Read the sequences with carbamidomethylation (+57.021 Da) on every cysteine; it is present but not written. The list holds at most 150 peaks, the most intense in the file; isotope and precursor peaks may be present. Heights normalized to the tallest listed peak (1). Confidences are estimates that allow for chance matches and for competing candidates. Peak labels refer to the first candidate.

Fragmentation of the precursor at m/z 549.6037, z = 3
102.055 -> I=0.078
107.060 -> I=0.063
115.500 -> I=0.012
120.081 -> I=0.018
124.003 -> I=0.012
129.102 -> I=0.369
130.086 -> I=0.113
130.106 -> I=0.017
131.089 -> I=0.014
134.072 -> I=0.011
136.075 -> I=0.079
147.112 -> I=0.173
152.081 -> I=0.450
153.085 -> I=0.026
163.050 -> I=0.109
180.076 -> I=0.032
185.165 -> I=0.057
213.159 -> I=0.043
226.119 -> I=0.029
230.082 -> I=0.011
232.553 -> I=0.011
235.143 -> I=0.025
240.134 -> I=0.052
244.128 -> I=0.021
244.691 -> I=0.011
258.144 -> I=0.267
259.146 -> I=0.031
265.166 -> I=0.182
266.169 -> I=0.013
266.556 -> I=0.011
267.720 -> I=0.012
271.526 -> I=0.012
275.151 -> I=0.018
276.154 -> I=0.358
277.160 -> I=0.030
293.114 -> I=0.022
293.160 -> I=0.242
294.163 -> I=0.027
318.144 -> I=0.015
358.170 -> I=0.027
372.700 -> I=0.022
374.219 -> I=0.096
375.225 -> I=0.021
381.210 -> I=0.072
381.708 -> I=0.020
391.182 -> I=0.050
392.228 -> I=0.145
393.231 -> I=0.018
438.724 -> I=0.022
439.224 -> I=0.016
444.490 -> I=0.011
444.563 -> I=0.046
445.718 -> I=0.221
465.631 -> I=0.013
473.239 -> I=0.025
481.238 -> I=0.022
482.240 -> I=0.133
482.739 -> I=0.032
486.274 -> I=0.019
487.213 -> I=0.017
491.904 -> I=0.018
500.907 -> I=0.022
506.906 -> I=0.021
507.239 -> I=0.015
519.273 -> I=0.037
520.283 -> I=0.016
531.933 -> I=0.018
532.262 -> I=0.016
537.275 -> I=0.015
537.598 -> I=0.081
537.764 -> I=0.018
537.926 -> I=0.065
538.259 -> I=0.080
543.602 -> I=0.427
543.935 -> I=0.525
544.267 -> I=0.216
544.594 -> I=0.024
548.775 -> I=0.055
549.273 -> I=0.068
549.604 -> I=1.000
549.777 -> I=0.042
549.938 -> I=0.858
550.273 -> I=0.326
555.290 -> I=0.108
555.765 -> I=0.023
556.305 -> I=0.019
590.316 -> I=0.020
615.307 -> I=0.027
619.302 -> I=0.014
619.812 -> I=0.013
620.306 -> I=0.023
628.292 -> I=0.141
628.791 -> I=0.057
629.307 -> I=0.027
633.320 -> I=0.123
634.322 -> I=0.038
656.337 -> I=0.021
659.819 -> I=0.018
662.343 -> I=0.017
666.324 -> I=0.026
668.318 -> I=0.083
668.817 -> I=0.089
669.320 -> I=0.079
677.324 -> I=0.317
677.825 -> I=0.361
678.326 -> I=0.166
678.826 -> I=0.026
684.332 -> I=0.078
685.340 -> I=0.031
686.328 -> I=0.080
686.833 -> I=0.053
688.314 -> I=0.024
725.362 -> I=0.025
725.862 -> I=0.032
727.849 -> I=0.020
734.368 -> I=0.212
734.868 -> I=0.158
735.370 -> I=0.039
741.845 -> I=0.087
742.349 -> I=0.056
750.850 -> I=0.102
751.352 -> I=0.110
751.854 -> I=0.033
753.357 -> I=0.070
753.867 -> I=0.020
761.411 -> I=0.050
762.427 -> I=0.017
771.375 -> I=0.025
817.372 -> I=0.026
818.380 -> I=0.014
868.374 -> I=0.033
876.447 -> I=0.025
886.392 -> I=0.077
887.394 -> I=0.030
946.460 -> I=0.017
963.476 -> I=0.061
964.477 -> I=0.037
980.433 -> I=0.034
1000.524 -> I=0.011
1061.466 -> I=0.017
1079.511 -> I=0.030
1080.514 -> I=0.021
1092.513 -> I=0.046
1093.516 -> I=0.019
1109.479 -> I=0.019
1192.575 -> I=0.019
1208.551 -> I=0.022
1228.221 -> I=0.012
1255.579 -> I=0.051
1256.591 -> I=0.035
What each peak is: imm E at 102.055, y1-H2O at 129.102, y1-NH3 at 130.086, y1-H2O isotope at 130.106, y1-NH3 isotope at 131.089, imm Y at 136.075, y1 at 147.112, a1 at 152.081, a1 isotope at 153.085, b1 at 180.076, internal LV-CO at 185.165, internal LV at 213.159, internal DK at 244.128, y2-H2O at 258.144, y2-H2O isotope at 259.146, a2 at 265.166, a2 isotope at 266.169, b2-H2O at 275.151, y2 at 276.154, y2 isotope at 277.160, internal YE at 293.114, b2 at 293.160, b2 isotope at 294.163, internal DKN at 358.170, y6-NH3(2+) at 372.700, b3-H2O at 374.219, b3-H2O isotope at 375.225, y6(2+) at 381.210, y6(2+) isotope at 381.708, y3 at 391.182, b3 at 392.228, b3 isotope at 393.231, y7(2+) at 438.724, y7(2+) isotope at 439.224, y8-H2O(2+) at 473.239, y8(2+) at 482.240, y8(2+) isotope at 482.739, internal NKDE at 487.213, y4 at 519.273, b4-H2O at 537.275, precursor-H2O(3+) at 543.602, precursor-H2O(3+) isotope at 543.935, precursor-H2O(3+) 2nd isotope at 544.267, precursor(3+) at 549.604, precursor(3+) isotope at 549.938, precursor(3+) 2nd isotope at 550.273, b4 at 555.290, b9-H2O(2+) at 555.765, y5-H2O at 615.307, b10-H2O(2+) at 619.812, b10-NH3(2+) at 620.306, y10(2+) at 628.292, y10(2+) isotope at 628.791, y5 at 633.320, y5 isotope at 634.322, a5 at 656.337, b5-H2O at 666.324, y11-H2O(2+) at 668.817, y11-H2O(2+) isotope at 669.320, b11-H2O(2+) at 677.324, y11(2+) at 677.825, y11(2+) isotope at 678.326, y11(2+) 2nd isotope at 678.826, b5 at 684.332, b5 isotope at 685.340, b11(2+) at 686.328, b11(2+) isotope at 686.833, y12-H2O(2+) at 725.362, y12-NH3(2+) at 725.862, y12(2+) at 734.368, y12(2+) isotope at 734.868, y12(2+) 2nd isotope at 735.370, b12-H2O(2+) at 741.845, b12-H2O(2+) isotope at 742.349, b12(2+) at 750.850, b12(2+) isotope at 751.352, b12(2+) 2nd isotope at 751.854, b6-H2O at 753.357, y6 at 761.411, b7-H2O at 868.374, y7 at 876.447, b7 at 886.392, b7 isotope at 887.394, y8 at 963.476, y8 isotope at 964.477, y9 at 1092.513, y9 isotope at 1093.516, y10 at 1255.579, y10 isotope at 1256.591
Best match: (ac)-HLVYESDKNKDEK
Probability correct: 99%
Chemical formula: C71H111N19O26
Mass error: -3.3 ppm
Bonds covered: 12 of 12
Species: Homo sapiens
Observed mass: 1645.789 Da

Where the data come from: The sample was prepared from Homo sapiens. Proteolysis: trypsin. Ions fragmented via HCD.